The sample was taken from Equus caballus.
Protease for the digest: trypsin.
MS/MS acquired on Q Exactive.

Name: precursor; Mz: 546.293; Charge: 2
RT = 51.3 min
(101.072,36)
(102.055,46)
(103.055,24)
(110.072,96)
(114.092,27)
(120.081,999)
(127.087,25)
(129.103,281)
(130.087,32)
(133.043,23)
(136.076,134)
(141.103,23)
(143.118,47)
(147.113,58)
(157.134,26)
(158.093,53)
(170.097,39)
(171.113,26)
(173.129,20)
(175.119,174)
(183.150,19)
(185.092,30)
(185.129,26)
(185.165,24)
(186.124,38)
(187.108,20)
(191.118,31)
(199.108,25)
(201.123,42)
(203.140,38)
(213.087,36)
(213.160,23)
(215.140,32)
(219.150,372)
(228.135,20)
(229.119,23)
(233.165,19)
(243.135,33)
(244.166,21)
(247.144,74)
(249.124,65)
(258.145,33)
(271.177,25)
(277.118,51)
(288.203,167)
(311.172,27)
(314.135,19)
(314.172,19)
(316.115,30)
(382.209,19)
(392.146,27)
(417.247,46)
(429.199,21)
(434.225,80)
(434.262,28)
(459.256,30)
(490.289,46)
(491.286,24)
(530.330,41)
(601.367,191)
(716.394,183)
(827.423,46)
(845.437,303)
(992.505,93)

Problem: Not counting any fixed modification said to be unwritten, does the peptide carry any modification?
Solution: No, nothing to report.

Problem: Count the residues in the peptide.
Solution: 9 residues in total.

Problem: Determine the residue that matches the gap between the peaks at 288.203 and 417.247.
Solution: Between the peaks lies a gap of 129.044, matching glutamate (E), for which the residue mass is 129.043.

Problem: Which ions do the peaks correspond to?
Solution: 175.119 [y1], 288.203 [y2], 417.247 [y3], 530.330 [y4], 601.367 [y5], 716.394 [y6], 845.437 [y7], 992.505 [y8], 247.144 [b2], 158.093 [y1-NH3], 271.177 [y2-NH3], 827.423 [y7-H2O], 219.150 [a2], 157.134 [internal-AL-CO], 185.129 [internal-AL], 215.140 [internal-LE-CO], 243.135 [internal-LE], 249.124 [internal-FE-CO], 277.118 [internal-FE], 314.172 [internal-ALE], 316.115 [internal-EDA], 392.146 [internal-FED], 429.199 [internal-EDAL], 102.055 [imm(E)], 120.081 [imm(F)]

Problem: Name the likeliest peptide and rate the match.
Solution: {"VFEDALEIR": "near certain, 99%"}

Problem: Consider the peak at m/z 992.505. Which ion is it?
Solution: The peak at m/z 992.505 comes from y8, that is, the last 8 residues (FEDALEIR), charge 1+.

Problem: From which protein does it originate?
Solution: Nucleolin (NCL, F6X3K0), residues 434 to 442.

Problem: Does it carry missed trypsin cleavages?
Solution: No missed sites.